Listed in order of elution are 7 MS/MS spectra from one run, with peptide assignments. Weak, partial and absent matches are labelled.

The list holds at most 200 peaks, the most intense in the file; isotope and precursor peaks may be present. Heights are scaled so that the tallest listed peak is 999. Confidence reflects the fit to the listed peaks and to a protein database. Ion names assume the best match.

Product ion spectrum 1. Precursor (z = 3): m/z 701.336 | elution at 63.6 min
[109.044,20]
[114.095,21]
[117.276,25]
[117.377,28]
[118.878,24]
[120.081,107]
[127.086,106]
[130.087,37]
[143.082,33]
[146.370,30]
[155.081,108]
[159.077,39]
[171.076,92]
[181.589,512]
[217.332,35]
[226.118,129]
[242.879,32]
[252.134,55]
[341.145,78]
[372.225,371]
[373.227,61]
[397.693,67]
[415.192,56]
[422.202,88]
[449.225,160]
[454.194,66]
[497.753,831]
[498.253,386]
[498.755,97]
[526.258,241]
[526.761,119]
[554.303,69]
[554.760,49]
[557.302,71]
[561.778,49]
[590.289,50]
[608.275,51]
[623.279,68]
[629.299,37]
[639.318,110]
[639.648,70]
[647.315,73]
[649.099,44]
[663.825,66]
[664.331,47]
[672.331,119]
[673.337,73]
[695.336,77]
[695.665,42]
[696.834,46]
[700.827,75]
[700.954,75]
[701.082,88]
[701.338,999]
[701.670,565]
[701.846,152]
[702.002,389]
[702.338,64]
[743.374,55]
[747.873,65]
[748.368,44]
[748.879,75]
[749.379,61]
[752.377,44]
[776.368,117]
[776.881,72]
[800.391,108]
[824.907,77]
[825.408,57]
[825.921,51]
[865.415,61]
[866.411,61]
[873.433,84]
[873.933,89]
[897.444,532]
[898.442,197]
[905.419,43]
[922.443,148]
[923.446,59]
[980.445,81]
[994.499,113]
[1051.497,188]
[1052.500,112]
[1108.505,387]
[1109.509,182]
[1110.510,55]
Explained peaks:
- y4, 372.225
- y6, 557.302
- y7, 672.331
- y8, 743.374
- y9, 800.391
- y10, 897.444
- y10²⁺, 449.225
- y11, 994.499
- y11²⁺, 497.753
- y12²⁺, 526.258
- y13²⁺, 561.778
- y15²⁺, 663.825
- y17²⁺, 747.873
- y19²⁺, 824.907
- y20²⁺, 873.433
- y22³⁺, 639.318
- b5, 454.194
- b7, 608.275
- b9, 776.368
- b11, 980.445
- b12, 1051.497
- b13, 1108.505
- y1-NH3, 130.087
- a2, 159.077
- a9, 748.368
- p-H2O³⁺, 695.336
- p³⁺, 701.338
- int(GP-CO), 127.086
- int(P(ox)G-CO), 143.082
- int(GP), 155.081
- int(P(ox)G), 171.076
- int(QP), 226.118
- int(GPP), 252.134
- int(PGAD), 341.145
- int(P(ox)GPPG), 422.202
- imm(F), 120.081
- y4 isotope, 373.227
- y11²⁺ isotope, 498.253
- y11²⁺ 2nd isotope, 498.755
- y12²⁺ isotope, 526.761
- y22³⁺ isotope, 639.648
- y15²⁺ isotope, 664.331
- y7 isotope, 673.337
- p-H2O³⁺ isotope, 695.665
- p³⁺ isotope, 701.670
- p³⁺ 2nd isotope, 702.002
- p³⁺ 3rd isotope, 702.338
- y19²⁺ isotope, 825.408
- y20²⁺ isotope, 873.933
- y10 isotope, 898.442
- b12 isotope, 1052.500
- b13 isotope, 1109.509
- b13 2nd isotope, 1110.510
Suggested sequence: GEP(ox)GPPGPAGFAGPPGADGQPGAK (0.60) or GEPGP(ox)PGPAGFAGPPGADGQPGAK (0.10)
Positional isomers that this scan does not fully resolve.

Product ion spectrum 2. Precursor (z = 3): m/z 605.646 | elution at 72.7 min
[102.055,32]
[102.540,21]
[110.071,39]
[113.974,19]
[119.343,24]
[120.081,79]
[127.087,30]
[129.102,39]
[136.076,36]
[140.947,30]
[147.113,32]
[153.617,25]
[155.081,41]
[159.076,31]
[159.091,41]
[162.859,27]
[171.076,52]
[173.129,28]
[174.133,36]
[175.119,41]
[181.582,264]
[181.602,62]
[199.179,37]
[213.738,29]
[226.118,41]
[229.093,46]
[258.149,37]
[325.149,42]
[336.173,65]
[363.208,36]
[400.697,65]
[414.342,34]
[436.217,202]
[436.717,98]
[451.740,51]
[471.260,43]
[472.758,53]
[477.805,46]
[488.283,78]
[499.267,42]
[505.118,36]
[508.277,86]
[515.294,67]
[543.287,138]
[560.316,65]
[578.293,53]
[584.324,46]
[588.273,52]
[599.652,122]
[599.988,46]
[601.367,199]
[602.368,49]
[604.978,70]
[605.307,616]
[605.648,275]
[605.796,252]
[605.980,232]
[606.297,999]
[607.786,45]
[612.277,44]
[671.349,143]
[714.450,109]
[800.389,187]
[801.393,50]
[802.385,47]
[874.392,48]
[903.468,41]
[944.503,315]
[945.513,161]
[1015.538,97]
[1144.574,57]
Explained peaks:
- y1, 147.113
- y4, 488.283
- y5, 601.367
- y6, 714.450
- y8, 944.503
- y8²⁺, 472.758
- y9, 1015.538
- y9²⁺, 508.277
- y10, 1144.574
- b5, 543.287
- b6, 671.349
- b6²⁺, 336.173
- b7, 800.389
- b7²⁺, 400.697
- b8²⁺, 436.217
- b11²⁺, 607.786
- y1-H2O, 129.102
- y4-NH3, 471.260
- y9-H2O²⁺, 499.267
- a5, 515.294
- p-H2O³⁺, 599.652
- p³⁺, 605.648
- int(NN), 229.093
- imm(E), 102.055
- b8²⁺ isotope, 436.717
- p-H2O³⁺ isotope, 599.988
- y5 isotope, 602.368
- p³⁺ isotope, 605.980
- b7 isotope, 801.393
- y8 isotope, 945.513
Suggested sequence: GRDTLQEAN(deam)DILNNLK (0.98)
Mods: deamidation on N9 | Molecular formula: C75H127N23O29 | Source protein: Laminin subunit gamma-1 (LAMC1, P11047) | Protein positions: 1356-1371 | Species: Homo sapiens

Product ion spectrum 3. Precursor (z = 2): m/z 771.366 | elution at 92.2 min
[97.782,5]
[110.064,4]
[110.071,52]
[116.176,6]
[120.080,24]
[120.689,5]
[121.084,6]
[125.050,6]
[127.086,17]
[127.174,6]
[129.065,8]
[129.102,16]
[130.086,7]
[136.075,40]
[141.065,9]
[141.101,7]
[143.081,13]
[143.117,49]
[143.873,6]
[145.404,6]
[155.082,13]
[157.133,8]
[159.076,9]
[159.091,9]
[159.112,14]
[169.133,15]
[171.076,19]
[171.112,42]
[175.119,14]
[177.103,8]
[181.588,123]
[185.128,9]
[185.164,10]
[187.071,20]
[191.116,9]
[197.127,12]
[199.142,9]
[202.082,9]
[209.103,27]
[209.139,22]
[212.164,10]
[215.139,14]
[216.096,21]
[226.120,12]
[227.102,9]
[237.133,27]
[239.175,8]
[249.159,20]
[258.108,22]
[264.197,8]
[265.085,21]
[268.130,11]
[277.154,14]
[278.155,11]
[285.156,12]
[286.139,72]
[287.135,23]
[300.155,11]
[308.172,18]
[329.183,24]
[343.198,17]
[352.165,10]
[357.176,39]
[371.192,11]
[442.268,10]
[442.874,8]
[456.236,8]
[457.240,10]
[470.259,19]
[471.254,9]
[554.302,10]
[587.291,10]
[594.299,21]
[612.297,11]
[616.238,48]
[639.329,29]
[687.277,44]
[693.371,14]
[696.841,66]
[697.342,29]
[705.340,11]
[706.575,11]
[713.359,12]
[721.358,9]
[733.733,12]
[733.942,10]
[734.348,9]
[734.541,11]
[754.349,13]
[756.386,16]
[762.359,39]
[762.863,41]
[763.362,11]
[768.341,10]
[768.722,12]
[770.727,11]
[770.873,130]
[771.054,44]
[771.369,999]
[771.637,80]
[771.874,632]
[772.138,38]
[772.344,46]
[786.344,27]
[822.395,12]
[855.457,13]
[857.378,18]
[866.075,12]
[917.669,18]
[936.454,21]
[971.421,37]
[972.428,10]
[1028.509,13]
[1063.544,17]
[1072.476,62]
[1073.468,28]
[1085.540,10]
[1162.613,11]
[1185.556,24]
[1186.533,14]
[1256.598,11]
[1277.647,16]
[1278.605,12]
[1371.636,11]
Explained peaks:
- y2, 265.085
- y5, 616.238
- y6, 687.277
- y7, 786.344
- y8, 857.378
- y9, 971.421
- y10, 1072.476
- y11, 1185.556
- y12, 1256.598
- b2, 171.112
- b3, 286.139
- b4, 357.176
- b5, 470.259
- b8, 756.386
- b9, 855.457
- b11, 1063.544
- b12, 1162.613
- b13, 1277.647
- b13²⁺, 639.329
- b14²⁺, 696.841
- y7-H2O, 768.341
- b3-H2O, 268.130
- a2, 143.117
- a4, 329.183
- a5, 442.268
- p-H2O²⁺, 762.359
- p²⁺, 771.369
- int(AL-CO), 157.133
- int(AD-CO), 159.076
- int(AL), 185.128
- int(AD), 187.071
- int(LT-H2O), 197.127
- int(AH), 209.103
- int(HV-CO), 209.139
- int(LT), 215.139
- int(TN), 216.096
- int(HV), 237.133
- int(ADA), 258.108
- int(NAV), 285.156
- int(TNA), 287.135
- int(DAL), 300.155
- int(VAH), 308.172
- int(ADAL), 371.192
- imm(H), 110.071
- b14²⁺ isotope, 697.342
- p-H2O²⁺ isotope, 762.863
- p-H2O²⁺ 2nd isotope, 763.362
- p²⁺ isotope, 771.874
- y9 isotope, 972.428
Suggested sequence: VADALTNAVAHVDDM (0.99)
Mods: none | Molecular formula: C64H104N18O24S | Source protein: Hemoglobin subunit alpha (HBA1, P69905) | Protein positions: 63-77 | Species: Homo sapiens

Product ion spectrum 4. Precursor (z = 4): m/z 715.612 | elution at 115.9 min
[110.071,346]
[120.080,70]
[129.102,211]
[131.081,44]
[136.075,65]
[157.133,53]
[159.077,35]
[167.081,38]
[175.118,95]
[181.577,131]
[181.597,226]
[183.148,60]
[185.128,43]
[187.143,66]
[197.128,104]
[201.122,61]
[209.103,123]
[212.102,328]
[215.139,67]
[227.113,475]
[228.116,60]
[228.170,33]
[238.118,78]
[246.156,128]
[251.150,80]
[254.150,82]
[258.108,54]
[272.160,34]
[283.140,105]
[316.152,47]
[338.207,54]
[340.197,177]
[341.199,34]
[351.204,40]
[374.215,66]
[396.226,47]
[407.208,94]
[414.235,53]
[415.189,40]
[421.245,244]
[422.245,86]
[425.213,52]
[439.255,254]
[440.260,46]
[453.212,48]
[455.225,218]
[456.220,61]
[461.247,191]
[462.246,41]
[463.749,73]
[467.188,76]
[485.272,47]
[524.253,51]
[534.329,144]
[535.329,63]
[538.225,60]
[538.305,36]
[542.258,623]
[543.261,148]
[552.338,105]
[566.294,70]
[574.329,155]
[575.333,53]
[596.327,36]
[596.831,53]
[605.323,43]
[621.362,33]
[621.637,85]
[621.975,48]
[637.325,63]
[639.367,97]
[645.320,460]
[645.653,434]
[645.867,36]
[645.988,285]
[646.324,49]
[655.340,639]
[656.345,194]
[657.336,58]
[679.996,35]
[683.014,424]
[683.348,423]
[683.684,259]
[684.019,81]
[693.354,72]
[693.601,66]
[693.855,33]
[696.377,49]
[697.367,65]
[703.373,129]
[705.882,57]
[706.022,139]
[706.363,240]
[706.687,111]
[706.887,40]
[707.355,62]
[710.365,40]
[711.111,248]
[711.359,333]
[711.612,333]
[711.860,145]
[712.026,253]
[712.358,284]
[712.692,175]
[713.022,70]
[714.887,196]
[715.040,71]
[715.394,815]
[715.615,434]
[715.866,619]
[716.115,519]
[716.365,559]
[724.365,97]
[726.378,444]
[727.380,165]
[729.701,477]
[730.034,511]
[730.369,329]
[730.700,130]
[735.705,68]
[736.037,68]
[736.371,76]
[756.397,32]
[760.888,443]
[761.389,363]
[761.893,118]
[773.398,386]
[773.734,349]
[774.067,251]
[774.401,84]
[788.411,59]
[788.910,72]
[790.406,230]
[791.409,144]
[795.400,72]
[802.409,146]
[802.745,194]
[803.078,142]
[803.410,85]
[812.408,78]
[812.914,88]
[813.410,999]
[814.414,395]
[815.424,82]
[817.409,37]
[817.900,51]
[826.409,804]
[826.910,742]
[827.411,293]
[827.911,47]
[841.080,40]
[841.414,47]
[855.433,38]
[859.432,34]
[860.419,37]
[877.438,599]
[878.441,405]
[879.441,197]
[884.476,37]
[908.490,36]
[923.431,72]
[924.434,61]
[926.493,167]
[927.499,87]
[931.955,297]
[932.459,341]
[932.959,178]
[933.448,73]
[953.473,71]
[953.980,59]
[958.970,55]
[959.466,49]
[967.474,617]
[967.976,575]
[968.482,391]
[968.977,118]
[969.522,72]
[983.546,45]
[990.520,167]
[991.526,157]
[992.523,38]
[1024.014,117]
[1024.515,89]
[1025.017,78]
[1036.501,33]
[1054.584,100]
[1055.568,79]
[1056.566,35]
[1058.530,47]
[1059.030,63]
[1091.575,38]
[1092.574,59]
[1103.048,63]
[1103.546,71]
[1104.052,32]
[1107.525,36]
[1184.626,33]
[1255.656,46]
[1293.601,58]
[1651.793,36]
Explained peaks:
- y2, 227.113
- y3, 340.197
- y4, 455.225
- y5, 542.258
- y6, 655.340
- y7, 726.378
- y8, 813.410
- y8²⁺, 407.208
- y9, 926.493
- y9²⁺, 463.749
- b2, 228.170
- b4, 414.235
- b5, 485.272
- b9, 884.476
- b10, 983.546
- b11, 1054.584
- b12²⁺, 596.327
- b13²⁺, 645.867
- b14²⁺, 703.373
- b15²⁺, 760.888
- b16²⁺, 826.409
- b18²⁺, 931.955
- b18³⁺, 621.637
- b19²⁺, 967.474
- b19³⁺, 645.320
- b20²⁺, 1024.014
- b20³⁺, 683.014
- b21³⁺, 712.026
- b22²⁺, 1103.048
- b22³⁺, 735.705
- b23³⁺, 773.398
- b24³⁺, 802.409
- y2-H2O, 209.103
- y6-H2O, 637.325
- y8-H2O, 795.400
- y9-H2O, 908.490
- b4-H2O, 396.226
- b16-H2O²⁺, 817.409
- b16-NH3²⁺, 817.900
- b19-NH3²⁺, 958.970
- b21-H2O²⁺, 1058.530
- p-H2O⁴⁺, 711.111
- p-NH3⁴⁺, 711.359
- p⁴⁺, 715.615
- int(SA-CO), 131.081
- int(AL-CO), 157.133
- int(SA), 159.077
- int(AL), 185.128
- int(LT-CO), 187.143
- int(LT-H2O), 197.128
- int(LS), 201.122
- int(PN), 212.102
- int(LT), 215.139
- int(LH), 251.150
- int(ALS-H2O), 254.150
- int(ADA), 258.108
- int(ALS), 272.160
- int(PNA), 283.140
- int(LSD), 316.152
- int(SDLH), 453.212
- int(HVDD), 467.188
- imm(H), 110.071
- y2 isotope, 228.116
- y3 isotope, 341.199
- y5 isotope, 543.261
- b18³⁺ isotope, 621.975
- b19³⁺ isotope, 645.653
- b19³⁺ 2nd isotope, 645.988
- b19³⁺ 3rd isotope, 646.324
- y6 isotope, 656.345
- b20³⁺ isotope, 683.348
- b20³⁺ 2nd isotope, 683.684
- b20³⁺ 3rd isotope, 684.019
- p-NH3⁴⁺ isotope, 711.612
- p-NH3⁴⁺ 2nd isotope, 711.860
- b21³⁺ isotope, 712.358
- b21³⁺ 2nd isotope, 712.692
- b21³⁺ 3rd isotope, 713.022
- p⁴⁺ isotope, 715.866
- p⁴⁺ 2nd isotope, 716.115
- p⁴⁺ 3rd isotope, 716.365
- y7 isotope, 727.380
- b22³⁺ isotope, 736.037
- b22³⁺ 2nd isotope, 736.371
- b15²⁺ isotope, 761.389
- b15²⁺ 2nd isotope, 761.893
- b23³⁺ isotope, 773.734
- b23³⁺ 2nd isotope, 774.067
- b23³⁺ 3rd isotope, 774.401
- b24³⁺ isotope, 802.745
- b24³⁺ 2nd isotope, 803.078
- b24³⁺ 3rd isotope, 803.410
- y8 isotope, 814.414
- y8 2nd isotope, 815.424
- b16²⁺ isotope, 826.910
- b16²⁺ 2nd isotope, 827.411
- b16²⁺ 3rd isotope, 827.911
- y9 isotope, 927.499
- b18²⁺ isotope, 932.459
- b18²⁺ 2nd isotope, 932.959
- b19-NH3²⁺ isotope, 959.466
- b19²⁺ isotope, 967.976
- b19²⁺ 2nd isotope, 968.482
- b19²⁺ 3rd isotope, 968.977
- b20²⁺ isotope, 1024.515
- b20²⁺ 2nd isotope, 1025.017
- b21-H2O²⁺ isotope, 1059.030
- b22²⁺ isotope, 1103.546
- b22²⁺ 2nd isotope, 1104.052
Suggested sequence: KVADALTNAVAHVDDMPNALSALSDLHA (0.99)
Mods: none | Molecular formula: C122H199N35O42S | Source protein: Hemoglobin subunit alpha (HBA1, P69905) | Protein positions: 62-89 | Species: Homo sapiens

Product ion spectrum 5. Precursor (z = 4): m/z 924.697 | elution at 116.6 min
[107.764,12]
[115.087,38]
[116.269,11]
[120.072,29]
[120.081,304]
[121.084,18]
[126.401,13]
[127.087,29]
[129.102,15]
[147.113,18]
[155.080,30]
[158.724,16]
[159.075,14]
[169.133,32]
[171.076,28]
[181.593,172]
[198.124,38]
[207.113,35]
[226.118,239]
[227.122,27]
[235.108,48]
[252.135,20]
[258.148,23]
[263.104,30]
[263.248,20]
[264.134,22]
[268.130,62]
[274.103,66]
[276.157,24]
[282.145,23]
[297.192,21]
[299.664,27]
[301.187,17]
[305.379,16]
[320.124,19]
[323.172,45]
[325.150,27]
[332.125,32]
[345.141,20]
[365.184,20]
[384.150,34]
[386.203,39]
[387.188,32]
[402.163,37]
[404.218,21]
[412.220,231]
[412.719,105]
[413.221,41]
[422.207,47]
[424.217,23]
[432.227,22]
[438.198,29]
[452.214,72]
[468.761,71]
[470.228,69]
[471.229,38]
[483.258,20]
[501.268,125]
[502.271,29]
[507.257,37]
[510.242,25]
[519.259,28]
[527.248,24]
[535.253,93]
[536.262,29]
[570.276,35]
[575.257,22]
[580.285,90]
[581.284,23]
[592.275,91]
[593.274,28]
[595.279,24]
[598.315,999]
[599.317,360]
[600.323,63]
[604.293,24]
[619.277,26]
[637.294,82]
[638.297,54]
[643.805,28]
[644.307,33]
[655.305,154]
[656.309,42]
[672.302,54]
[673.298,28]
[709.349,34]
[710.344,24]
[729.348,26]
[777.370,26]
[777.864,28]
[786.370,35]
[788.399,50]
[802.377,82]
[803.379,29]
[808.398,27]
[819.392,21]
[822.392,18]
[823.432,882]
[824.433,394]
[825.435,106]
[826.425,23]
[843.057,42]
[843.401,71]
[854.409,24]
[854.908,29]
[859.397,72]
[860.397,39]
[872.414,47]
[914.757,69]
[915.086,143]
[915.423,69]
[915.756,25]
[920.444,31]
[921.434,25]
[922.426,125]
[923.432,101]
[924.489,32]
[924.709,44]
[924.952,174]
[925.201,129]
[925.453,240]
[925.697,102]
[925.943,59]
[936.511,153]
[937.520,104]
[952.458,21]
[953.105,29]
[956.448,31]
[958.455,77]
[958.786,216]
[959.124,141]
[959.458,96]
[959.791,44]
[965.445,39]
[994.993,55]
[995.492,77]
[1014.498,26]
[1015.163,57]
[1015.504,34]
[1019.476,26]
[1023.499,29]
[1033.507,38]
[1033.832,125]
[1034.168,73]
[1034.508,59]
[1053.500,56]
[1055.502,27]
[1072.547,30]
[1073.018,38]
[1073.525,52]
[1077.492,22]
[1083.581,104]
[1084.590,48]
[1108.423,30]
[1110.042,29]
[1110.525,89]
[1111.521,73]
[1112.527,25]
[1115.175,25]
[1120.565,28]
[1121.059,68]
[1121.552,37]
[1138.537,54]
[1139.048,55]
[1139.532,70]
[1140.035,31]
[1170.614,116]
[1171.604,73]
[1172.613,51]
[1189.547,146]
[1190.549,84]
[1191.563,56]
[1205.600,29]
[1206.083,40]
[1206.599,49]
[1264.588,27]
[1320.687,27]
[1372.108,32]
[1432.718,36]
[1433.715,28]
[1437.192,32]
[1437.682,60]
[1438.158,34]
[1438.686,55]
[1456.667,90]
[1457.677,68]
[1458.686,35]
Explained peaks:
- y1, 147.113
- y2, 276.157
- y3, 404.218
- y4, 501.268
- y5, 598.315
- y5²⁺, 299.664
- y7, 823.432
- y7²⁺, 412.220
- y8, 936.511
- y8²⁺, 468.761
- y9, 1083.581
- y10, 1170.614
- y12, 1432.718
- y18²⁺, 994.993
- y19²⁺, 1023.499
- y21²⁺, 1120.565
- y23²⁺, 1205.600
- b2, 159.075
- b3, 274.103
- b4, 345.141
- b5, 402.163
- b8, 655.305
- b11, 922.426
- b12, 1019.476
- b14, 1189.547
- b17, 1456.667
- y1-H2O, 129.102
- y2-H2O, 258.148
- y3-H2O, 386.203
- y3-NH3, 387.188
- y4-H2O, 483.258
- y6-NH3, 709.349
- y19-H2O²⁺, 1014.498
- b5-H2O, 384.150
- b8-H2O, 637.294
- p-NH3⁴⁺, 920.444
- int(GP-CO), 127.087
- int(GP), 155.080
- int(P(ox)G), 171.076
- int(PQ-CO), 198.124
- int(FS-CO), 207.113
- int(PQ), 226.118
- int(FS), 235.108
- int(GPP), 252.135
- int(FD), 263.104
- int(PPS-H2O), 264.134
- int(GPP(ox)), 268.130
- int(PPS), 282.145
- int(GFD), 320.124
- int(PQP), 323.172
- int(GPP(ox)G), 325.150
- int(PP(ox)GP), 365.184
- int(P(ox)GPPG), 422.207
- int(P(ox)GPP(ox)G), 438.198
- int(PPQE), 452.214
- int(PGPPSA), 507.257
- int(PP(ox)GPPG), 519.259
- int(PP(ox)GPP(ox)G), 535.253
- imm(F), 120.081
- imm(F) isotope, 121.084
- int(PQ) isotope, 227.122
- y7²⁺ isotope, 412.719
- y7²⁺ 2nd isotope, 413.221
- y4 isotope, 502.271
- y5 isotope, 599.317
- y5 2nd isotope, 600.323
- b8-H2O isotope, 638.297
- b8 isotope, 656.309
- y7 isotope, 824.433
- y7 2nd isotope, 825.435
- b11 isotope, 923.432
- y8 isotope, 937.520
- y18²⁺ isotope, 995.492
- y9 isotope, 1084.590
- y21²⁺ isotope, 1121.059
- y21²⁺ 2nd isotope, 1121.552
- b14 isotope, 1190.549
- y12 isotope, 1433.715
- b17 isotope, 1457.677
- b17 2nd isotope, 1458.686
Suggested sequence: TGDAGPVGPP(ox)GPP(ox)GPP(ox)GPPGPPSAGFDFSFLPQPPQEK (0.35)

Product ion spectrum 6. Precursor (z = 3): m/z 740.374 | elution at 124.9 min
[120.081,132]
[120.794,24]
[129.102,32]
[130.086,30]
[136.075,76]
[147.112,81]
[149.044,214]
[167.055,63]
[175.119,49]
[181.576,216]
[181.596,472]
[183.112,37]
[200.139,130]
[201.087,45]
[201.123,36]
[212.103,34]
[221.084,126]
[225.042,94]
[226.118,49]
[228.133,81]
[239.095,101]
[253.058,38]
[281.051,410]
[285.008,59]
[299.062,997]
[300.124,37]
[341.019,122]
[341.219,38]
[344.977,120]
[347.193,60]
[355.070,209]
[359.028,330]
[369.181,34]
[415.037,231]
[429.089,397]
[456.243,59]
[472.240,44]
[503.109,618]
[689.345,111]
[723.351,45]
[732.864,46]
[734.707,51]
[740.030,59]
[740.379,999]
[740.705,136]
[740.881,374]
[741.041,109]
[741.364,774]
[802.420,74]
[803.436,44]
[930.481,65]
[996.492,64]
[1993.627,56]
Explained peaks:
- y1, 147.112
- y3, 347.193
- y6, 689.345
- y7, 802.420
- y8, 930.481
- y17²⁺, 996.492
- b2, 228.133
- b3, 341.219
- b4, 456.243
- y1-H2O, 129.102
- y1-NH3, 130.086
- a2, 200.139
- p-NH3³⁺, 734.707
- imm(Y), 136.075
Suggested sequence: NLLDLDYELAEQLDNIAEK (0.90)
Mods: none | Molecular formula: C97H155N23O36 | Source protein: Collagen alpha-3(VI) chain (COL6A3, P12111) | Protein positions: 2009-2027 | Species: Homo sapiens

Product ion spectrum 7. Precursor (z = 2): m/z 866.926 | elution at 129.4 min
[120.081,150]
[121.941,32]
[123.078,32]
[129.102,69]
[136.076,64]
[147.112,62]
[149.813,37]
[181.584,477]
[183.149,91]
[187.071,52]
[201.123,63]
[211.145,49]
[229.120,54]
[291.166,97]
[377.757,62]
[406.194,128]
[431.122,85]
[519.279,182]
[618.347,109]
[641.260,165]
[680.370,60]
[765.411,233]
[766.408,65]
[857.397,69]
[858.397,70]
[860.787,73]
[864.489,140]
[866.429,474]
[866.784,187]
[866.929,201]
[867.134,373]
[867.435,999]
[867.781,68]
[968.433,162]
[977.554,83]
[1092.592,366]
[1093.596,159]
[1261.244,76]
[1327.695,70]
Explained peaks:
- y1, 147.112
- y3, 291.166
- y4, 406.194
- y5, 519.279
- y6, 618.347
- y7, 765.411
- y8, 864.489
- y9, 977.554
- y10, 1092.592
- y13²⁺, 680.370
- b4, 431.122
- b6, 641.260
- b9, 968.433
- y1-H2O, 129.102
- p-NH3²⁺, 858.397
- p²⁺, 866.929
- int(PI-CO), 183.149
- int(EG), 187.071
- int(ID-CO), 201.123
- int(PI), 211.145
- int(ID), 229.120
- imm(F), 120.081
- y7 isotope, 766.408
- y10 isotope, 1093.596
Suggested sequence: C(pyrocam)TEGPIDLVFVIDGSK (0.70)

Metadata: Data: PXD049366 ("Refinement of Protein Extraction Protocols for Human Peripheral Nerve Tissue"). Sample organism: Homo sapiens. Experimental condition: material: sural nerve tissue, fresh frozen; extract: 8 M urea, Bioruptor sonication. Protease: trypsin. Spectra from Orbitrap Eclipse, fragmentation method HCD.